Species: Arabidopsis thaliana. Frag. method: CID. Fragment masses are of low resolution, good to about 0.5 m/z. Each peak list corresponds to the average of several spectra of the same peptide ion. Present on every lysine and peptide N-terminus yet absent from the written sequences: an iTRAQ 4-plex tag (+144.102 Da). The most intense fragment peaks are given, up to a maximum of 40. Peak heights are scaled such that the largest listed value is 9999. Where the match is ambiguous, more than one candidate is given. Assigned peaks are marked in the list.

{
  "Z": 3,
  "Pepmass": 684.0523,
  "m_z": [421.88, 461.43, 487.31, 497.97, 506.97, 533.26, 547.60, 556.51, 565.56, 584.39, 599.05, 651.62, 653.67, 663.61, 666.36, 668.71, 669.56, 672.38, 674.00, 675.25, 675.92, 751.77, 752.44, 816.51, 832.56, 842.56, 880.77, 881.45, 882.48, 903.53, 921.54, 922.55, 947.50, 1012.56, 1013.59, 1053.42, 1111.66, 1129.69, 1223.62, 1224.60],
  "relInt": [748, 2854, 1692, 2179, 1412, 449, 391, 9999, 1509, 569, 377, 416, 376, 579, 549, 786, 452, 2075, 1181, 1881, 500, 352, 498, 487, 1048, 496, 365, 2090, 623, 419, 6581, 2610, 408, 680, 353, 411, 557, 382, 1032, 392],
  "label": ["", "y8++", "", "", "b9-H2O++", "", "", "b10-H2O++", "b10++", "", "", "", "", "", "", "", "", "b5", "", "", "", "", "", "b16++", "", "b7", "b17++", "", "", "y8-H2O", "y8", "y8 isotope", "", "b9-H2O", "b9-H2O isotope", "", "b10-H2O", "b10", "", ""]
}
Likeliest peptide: LLEATGISTVPGSGFGQK, low, 60%